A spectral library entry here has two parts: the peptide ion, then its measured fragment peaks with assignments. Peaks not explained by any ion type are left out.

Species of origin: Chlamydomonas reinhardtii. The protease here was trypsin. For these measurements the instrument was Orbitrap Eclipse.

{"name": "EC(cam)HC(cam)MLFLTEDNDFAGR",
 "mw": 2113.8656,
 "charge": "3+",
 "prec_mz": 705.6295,
 "msms": [
  {"mz": 215.114, "intensity": 69, "label": "y2-NH3"},
  {"mz": 231.098, "intensity": 104, "label": "int. TE"},
  {"mz": 232.140, "intensity": 183, "label": "y2"},
  {"mz": 303.178, "intensity": 210, "label": "y3"},
  {"mz": 346.123, "intensity": 74, "label": "int. TED"},
  {"mz": 416.151, "intensity": 86, "label": "b6++"},
  {"mz": 427.139, "intensity": 80, "label": "b3"},
  {"mz": 450.246, "intensity": 560, "label": "y4"},
  {"mz": 489.685, "intensity": 141, "label": "b7++"},
  {"mz": 512.721, "intensity": 134, "label": "y9++"},
  {"mz": 565.274, "intensity": 220, "label": "y5"},
  {"mz": 569.263, "intensity": 125, "label": "y10++"},
  {"mz": 587.170, "intensity": 108, "label": "b4"},
  {"mz": 587.745, "intensity": 200, "label": "b9-H2O++"},
  {"mz": 596.751, "intensity": 102, "label": "b9++"},
  {"mz": 662.291, "intensity": 73, "label": "y6-NH3"},
  {"mz": 679.316, "intensity": 466, "label": "y6"},
  {"mz": 699.625, "intensity": 256, "label": "prec-H2O+++"},
  {"mz": 700.198, "intensity": 102, "label": "b5-H2O"},
  {"mz": 718.211, "intensity": 254, "label": "b5"},
  {"mz": 794.343, "intensity": 864, "label": "y7"},
  {"mz": 813.283, "intensity": 81, "label": "b6-H2O"},
  {"mz": 831.294, "intensity": 557, "label": "b6"},
  {"mz": 923.385, "intensity": 763, "label": "y8"},
  {"mz": 950.366, "intensity": 93, "label": "a7"},
  {"mz": 960.354, "intensity": 123, "label": "b7-H2O"},
  {"mz": 978.362, "intensity": 683, "label": "b7"},
  {"mz": 1007.407, "intensity": 116, "label": "y9-NH3"},
  {"mz": 1024.433, "intensity": 1000, "label": "y9"},
  {"mz": 1091.446, "intensity": 364, "label": "b8"},
  {"mz": 1137.518, "intensity": 249, "label": "y10"},
  {"mz": 1284.591, "intensity": 92, "label": "y11"}
]}
Match confidence: 99%

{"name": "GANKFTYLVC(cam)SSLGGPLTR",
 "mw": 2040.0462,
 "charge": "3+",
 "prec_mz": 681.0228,
 "msms": [
  {"mz": 175.119, "intensity": 60, "label": "y1"},
  {"mz": 248.070, "intensity": 34, "label": "int. C(cam)S"},
  {"mz": 357.217, "intensity": 44, "label": "y7++"},
  {"mz": 371.203, "intensity": 35, "label": "b4"},
  {"mz": 378.200, "intensity": 35, "label": "int. TYL"},
  {"mz": 448.238, "intensity": 36, "label": "b8++"},
  {"mz": 486.303, "intensity": 96, "label": "y4"},
  {"mz": 497.771, "intensity": 54, "label": "b9++"},
  {"mz": 524.267, "intensity": 48, "label": "y10++"},
  {"mz": 543.325, "intensity": 207, "label": "y5"},
  {"mz": 577.787, "intensity": 51, "label": "b10++"},
  {"mz": 600.346, "intensity": 1000, "label": "y6"},
  {"mz": 675.016, "intensity": 50, "label": "prec-H2O+++"},
  {"mz": 713.431, "intensity": 166, "label": "y7"},
  {"mz": 765.357, "intensity": 37, "label": "b7-NH3"},
  {"mz": 782.382, "intensity": 165, "label": "b7"},
  {"mz": 782.453, "intensity": 43, "label": "y8-H2O"},
  {"mz": 800.462, "intensity": 210, "label": "y8"},
  {"mz": 818.397, "intensity": 122, "label": "b16-NH3++"},
  {"mz": 887.494, "intensity": 268, "label": "y9"},
  {"mz": 895.466, "intensity": 258, "label": "b8"},
  {"mz": 994.536, "intensity": 205, "label": "b9"},
  {"mz": 1047.524, "intensity": 322, "label": "y10"},
  {"mz": 1154.570, "intensity": 48, "label": "b10"},
  {"mz": 1310.622, "intensity": 46, "label": "b12-H2O"},
  {"mz": 1328.629, "intensity": 49, "label": "b12"}
]}
Match confidence: 99%